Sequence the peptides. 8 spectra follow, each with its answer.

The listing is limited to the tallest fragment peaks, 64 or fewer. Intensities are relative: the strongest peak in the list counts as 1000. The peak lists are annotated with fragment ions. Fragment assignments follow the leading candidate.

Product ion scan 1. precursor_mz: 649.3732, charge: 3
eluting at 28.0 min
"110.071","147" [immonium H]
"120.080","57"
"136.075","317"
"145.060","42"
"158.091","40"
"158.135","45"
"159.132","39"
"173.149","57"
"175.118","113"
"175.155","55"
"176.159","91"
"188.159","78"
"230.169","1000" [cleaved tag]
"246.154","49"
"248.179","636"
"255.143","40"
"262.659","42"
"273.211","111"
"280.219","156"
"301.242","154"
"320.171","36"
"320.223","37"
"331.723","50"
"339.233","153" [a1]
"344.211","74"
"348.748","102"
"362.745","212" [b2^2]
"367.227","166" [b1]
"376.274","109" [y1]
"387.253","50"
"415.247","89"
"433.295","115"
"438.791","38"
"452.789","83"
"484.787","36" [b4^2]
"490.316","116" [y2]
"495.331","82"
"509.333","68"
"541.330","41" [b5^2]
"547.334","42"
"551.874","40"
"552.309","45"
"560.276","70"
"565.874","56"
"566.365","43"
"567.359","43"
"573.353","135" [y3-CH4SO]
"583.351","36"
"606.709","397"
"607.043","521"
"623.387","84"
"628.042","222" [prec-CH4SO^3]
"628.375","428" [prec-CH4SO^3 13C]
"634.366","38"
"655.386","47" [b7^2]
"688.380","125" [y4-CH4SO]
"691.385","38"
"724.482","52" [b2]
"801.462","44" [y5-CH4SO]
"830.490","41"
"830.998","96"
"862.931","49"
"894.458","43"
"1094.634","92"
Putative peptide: [TMT6plex]-HK[TMT6plex]PM[Oxidation]LIDM[Oxidation]NK[TMT6plex]
Confidence: probable
Modifications: a TMT 6/10/11-plex tag on the N-terminus, a TMT 6/10/11-plex tag on K2, oxidation on M4, oxidation on M8 and a TMT 6/10/11-plex tag on K10 | Formula: C77[13C]12H151N18[15N]3O22S2

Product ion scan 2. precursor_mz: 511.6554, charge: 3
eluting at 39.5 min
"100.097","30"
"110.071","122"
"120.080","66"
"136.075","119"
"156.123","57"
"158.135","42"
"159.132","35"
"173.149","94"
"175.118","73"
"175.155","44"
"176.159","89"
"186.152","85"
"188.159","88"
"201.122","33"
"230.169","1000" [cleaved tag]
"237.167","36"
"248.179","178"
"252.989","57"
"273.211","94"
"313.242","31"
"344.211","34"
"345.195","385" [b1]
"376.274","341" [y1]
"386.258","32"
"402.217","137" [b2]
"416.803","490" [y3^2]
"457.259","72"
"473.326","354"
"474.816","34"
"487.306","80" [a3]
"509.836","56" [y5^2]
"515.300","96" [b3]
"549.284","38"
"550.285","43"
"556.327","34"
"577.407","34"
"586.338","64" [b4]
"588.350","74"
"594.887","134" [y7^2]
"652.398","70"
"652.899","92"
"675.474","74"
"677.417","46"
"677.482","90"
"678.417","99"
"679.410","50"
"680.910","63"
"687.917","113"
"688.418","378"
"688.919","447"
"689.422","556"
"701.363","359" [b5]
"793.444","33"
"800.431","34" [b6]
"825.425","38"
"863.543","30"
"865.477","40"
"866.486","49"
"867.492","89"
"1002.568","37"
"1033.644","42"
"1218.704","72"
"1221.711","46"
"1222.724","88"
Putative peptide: [TMT6plex]-DGIADVK[TMT6plex]K[TMT6plex]
Confidence: secure
Modifications: a TMT 6/10/11-plex tag on the N-terminus, a TMT 6/10/11-plex tag on K7 and a TMT 6/10/11-plex tag on K8 | Formula: C60[13C]12H124N13[15N]3O19

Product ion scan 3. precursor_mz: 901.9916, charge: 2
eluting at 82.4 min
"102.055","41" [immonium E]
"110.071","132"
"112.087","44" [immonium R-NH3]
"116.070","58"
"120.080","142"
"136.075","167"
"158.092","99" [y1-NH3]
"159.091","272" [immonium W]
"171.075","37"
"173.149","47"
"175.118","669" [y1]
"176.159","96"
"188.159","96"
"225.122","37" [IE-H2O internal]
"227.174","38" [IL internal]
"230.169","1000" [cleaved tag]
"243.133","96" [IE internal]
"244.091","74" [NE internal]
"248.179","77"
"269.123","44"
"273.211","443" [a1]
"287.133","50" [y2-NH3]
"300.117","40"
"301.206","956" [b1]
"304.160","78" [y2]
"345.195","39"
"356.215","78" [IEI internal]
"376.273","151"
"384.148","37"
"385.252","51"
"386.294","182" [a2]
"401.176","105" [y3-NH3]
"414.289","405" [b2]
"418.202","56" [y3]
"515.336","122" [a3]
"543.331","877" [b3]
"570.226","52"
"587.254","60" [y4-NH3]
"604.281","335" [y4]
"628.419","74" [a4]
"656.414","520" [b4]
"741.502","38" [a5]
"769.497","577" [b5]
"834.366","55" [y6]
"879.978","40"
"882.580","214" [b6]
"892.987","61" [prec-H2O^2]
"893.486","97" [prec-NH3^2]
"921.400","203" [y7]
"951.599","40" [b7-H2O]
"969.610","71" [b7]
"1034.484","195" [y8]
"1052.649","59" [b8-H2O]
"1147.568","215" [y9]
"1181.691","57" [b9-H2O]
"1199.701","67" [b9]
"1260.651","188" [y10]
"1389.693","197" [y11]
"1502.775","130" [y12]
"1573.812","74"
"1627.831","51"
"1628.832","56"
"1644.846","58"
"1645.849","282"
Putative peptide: [TMT6plex]-AIEILISTEWNER
Confidence: secure
Modifications: a TMT 6/10/11-plex tag on the N-terminus | Formula: C78[13C]4H132N19[15N]O25

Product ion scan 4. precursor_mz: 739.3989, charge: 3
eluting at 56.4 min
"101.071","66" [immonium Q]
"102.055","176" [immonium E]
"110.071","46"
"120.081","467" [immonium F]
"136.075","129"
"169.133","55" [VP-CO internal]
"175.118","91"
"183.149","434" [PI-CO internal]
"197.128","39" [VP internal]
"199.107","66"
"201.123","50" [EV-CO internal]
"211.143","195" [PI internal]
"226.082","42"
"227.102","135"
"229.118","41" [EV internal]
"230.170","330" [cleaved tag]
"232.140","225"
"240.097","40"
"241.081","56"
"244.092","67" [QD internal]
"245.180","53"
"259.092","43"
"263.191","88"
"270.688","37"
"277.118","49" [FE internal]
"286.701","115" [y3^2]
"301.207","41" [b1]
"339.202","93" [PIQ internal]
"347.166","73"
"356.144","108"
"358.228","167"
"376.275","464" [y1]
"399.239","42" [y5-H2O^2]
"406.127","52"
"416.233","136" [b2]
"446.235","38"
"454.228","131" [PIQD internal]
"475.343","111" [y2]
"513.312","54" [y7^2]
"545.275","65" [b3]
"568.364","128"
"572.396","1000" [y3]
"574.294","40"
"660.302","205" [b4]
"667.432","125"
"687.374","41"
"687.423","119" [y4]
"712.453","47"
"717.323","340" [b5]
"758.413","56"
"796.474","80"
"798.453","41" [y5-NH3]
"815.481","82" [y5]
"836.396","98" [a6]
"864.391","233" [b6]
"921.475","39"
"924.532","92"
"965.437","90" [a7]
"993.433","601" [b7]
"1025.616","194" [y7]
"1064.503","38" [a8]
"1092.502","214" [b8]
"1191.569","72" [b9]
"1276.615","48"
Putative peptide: [TMT6plex]-ADEDGFEVVPIQDPVK[TMT6plex]
Confidence: secure
Modifications: a TMT 6/10/11-plex tag on the N-terminus and a TMT 6/10/11-plex tag on K16 | Formula: C94[13C]8H160N20[15N]2O32

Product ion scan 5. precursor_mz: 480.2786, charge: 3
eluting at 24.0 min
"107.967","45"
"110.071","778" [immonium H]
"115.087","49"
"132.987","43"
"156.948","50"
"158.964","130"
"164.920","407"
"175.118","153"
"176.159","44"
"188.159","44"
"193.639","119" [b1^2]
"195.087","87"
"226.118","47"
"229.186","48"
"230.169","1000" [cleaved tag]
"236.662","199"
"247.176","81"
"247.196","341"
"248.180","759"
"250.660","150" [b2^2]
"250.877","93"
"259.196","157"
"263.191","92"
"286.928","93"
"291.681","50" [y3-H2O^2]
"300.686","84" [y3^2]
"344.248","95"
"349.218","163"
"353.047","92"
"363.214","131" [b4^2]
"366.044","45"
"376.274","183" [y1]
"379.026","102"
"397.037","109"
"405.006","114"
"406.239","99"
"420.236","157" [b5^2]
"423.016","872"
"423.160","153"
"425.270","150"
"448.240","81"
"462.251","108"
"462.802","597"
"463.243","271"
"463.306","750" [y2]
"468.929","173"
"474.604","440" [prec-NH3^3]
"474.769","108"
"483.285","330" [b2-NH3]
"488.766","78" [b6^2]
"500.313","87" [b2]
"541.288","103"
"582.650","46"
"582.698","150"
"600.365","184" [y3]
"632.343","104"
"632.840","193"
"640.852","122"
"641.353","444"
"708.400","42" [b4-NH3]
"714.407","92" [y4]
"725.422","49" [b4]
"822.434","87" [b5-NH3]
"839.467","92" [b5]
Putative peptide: [TMT6plex]-RNPQNHSK[TMT6plex]
Confidence: secure
Modifications: a TMT 6/10/11-plex tag on the N-terminus and a TMT 6/10/11-plex tag on K8 | Formula: C55[13C]8H105N19[15N]2O17

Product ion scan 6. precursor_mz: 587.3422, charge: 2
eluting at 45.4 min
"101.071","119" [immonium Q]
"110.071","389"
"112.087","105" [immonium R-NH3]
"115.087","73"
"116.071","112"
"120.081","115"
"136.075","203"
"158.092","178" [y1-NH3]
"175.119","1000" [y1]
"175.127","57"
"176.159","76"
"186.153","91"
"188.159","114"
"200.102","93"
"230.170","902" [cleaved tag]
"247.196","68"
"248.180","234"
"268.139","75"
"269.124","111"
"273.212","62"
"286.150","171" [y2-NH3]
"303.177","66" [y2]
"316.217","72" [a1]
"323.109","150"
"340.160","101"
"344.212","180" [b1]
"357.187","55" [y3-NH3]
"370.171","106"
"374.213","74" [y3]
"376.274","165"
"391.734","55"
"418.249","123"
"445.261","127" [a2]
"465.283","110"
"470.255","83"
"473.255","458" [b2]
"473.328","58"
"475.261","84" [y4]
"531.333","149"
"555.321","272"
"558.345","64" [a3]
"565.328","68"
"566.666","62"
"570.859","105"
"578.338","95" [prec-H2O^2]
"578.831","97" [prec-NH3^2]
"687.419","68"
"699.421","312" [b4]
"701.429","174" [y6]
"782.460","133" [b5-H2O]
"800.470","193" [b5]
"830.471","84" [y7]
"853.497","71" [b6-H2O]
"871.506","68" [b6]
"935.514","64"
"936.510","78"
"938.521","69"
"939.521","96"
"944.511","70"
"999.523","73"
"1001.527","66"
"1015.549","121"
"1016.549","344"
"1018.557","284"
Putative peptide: [TMT6plex]-NELLTAQR
Confidence: secure
Modifications: a TMT 6/10/11-plex tag on the N-terminus | Formula: C47[13C]4H89N14[15N]O16

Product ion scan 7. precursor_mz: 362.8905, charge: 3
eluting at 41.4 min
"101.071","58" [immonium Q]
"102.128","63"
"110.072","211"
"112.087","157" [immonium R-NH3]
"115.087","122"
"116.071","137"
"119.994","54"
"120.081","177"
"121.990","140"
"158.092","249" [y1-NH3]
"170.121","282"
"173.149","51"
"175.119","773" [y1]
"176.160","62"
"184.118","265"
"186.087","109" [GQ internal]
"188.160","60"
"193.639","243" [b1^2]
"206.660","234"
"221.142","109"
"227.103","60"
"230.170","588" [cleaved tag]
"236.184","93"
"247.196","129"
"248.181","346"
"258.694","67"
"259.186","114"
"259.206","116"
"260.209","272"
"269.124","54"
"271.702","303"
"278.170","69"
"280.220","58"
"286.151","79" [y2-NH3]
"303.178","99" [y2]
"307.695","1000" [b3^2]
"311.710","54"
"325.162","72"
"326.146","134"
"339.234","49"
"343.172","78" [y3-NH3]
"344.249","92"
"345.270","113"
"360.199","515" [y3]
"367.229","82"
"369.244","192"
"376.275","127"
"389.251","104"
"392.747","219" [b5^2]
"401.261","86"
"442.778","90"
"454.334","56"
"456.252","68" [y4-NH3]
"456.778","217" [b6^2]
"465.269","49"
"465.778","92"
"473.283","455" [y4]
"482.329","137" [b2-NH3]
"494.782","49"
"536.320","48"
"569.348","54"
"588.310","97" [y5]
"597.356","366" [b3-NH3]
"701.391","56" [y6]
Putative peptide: [TMT6plex]-RLDLGQR
Confidence: secure
Modifications: a TMT 6/10/11-plex tag on the N-terminus | Formula: C43[13C]4H84N15[15N]O13

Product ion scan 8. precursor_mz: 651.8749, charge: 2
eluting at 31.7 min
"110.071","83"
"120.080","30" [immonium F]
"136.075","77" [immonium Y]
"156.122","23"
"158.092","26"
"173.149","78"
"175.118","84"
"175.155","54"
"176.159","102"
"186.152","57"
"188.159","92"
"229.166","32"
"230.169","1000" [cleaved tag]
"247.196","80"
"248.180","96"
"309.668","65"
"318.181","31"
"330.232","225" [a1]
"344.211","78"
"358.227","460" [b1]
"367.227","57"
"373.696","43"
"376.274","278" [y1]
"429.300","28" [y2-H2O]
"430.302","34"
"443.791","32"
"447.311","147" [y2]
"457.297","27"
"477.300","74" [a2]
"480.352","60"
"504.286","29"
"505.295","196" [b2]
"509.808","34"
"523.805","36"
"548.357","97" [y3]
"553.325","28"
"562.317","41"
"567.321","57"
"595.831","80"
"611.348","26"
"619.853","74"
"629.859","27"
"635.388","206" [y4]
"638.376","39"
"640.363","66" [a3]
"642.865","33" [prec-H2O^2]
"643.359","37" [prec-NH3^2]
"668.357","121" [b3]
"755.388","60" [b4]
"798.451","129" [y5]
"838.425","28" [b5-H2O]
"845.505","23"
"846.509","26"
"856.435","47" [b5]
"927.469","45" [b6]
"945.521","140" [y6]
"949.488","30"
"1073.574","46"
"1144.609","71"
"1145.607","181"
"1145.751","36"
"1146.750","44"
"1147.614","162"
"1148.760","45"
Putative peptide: [TMT6plex]-QFYSTAK[TMT6plex]
Confidence: secure
Modifications: a TMT 6/10/11-plex tag on the N-terminus and a TMT 6/10/11-plex tag on K7 | Formula: C55[13C]8H97N11[15N]2O16

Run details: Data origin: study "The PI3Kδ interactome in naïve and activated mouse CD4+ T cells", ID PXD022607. The sample is from Mus musculus. Experimental condition: material: CD4+ T cell blasts; extract: streptavidin affinity purification; mixed: p110δ-AviTag vs control pull-down, unstimulated vs TCR-stimulated. The peptides come from proteins digested with trypsin. The spectra come from Q Exactive Plus, and fragmentation was by HCD.